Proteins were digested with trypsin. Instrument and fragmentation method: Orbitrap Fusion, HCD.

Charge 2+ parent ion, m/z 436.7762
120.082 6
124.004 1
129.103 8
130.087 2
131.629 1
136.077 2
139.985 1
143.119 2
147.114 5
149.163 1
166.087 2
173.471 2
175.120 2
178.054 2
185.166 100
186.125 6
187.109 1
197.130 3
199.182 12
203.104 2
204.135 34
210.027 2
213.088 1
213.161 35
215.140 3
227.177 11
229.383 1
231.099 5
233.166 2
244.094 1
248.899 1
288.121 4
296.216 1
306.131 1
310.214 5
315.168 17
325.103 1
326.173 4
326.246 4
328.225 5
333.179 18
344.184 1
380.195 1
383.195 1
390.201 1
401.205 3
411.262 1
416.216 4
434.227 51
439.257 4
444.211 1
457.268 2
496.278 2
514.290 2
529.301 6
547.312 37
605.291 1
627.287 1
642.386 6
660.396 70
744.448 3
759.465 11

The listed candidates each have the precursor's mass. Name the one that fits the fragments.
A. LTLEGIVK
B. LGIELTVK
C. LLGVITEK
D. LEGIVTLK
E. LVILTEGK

It's E: LVILTEGK.

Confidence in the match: firm
Fragment assignments: 129.103 y1-18; 130.087 y1-17; 147.114 y1; 185.166 a2; 186.125 y2-18; 187.109 y2-17; 197.130 internal LT-18; 199.182 internal IL-28; 203.104 internal TE-28; 204.135 y2; 213.088 internal TE-18; 213.161 b2; 215.140 internal LT; 227.177 internal IL; 231.099 internal TE; 288.121 internal TEG; 310.214 internal ILT-18; 315.168 y3-18; 326.173 internal LTE-18; 326.246 b3; 328.225 internal ILT; 333.179 y3; 344.184 internal LTE; 401.205 internal LTEG; 416.216 y4-18; 434.227 y4; 457.268 internal ILTE; 529.301 y5-18; 547.312 y5; 642.386 y6-18; 660.396 y6; 759.465 y7